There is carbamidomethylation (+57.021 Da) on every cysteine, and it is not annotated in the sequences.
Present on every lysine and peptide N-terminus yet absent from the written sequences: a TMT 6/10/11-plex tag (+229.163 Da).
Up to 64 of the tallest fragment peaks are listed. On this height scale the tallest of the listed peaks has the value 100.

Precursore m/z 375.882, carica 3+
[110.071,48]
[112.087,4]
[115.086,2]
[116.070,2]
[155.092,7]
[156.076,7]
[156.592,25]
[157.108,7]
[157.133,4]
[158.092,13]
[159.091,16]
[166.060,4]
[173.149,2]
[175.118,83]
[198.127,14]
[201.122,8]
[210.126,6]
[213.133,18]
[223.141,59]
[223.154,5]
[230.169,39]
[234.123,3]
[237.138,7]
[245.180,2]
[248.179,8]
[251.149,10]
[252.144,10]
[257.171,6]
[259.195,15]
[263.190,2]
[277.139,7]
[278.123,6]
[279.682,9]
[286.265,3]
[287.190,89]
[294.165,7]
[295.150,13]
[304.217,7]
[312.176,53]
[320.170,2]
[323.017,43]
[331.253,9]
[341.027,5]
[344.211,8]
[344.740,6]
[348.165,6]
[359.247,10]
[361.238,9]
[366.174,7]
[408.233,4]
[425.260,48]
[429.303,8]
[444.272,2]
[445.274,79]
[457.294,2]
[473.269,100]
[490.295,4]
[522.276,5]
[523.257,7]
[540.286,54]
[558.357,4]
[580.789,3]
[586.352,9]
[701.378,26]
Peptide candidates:
* GWIDLHR, 0.99
Backbone bonds with an ion: 6 of 6
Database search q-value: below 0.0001
Source protein: Core-binding factor subunit beta (Cbfb, Q08024)
Species: Mus musculus
Measured neutral mass: 1124.624 Da
Residues whose order the peaks leave open: none
Explained peaks:
b2	473.269
b1	287.190
y1	175.118
a2	445.274
y4	540.286
y2	312.176
y3	425.260
imm H	110.071
cleaved tag	230.169
b4	701.378
y2 2+	156.592
y3 2+	213.133
imm W	159.091
a1	259.195
y2-NH3	295.150
y1-NH3	158.092
internal LH	251.149
b3	586.352
internal DLH	366.174
y1-H2O	157.108
y2-H2O	294.165
y4-NH3	523.257
internal LH-CO	223.154
y4-H2O	522.276
a3	558.357
imm R-NH3	112.087
y3-NH3	408.233

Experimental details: Species sampled: Mus musculus. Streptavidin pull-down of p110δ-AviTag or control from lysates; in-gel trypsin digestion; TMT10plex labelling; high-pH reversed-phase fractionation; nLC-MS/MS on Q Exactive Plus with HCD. Conditions of this sample: material: CD4+ T cell blasts; extract: streptavidin affinity purification; mixed: p110δ-AviTag vs control pull-down, unstimulated vs TCR-stimulated. Protein cleavage by trypsin. Instrument = Q Exactive Plus; fragmentation = HCD.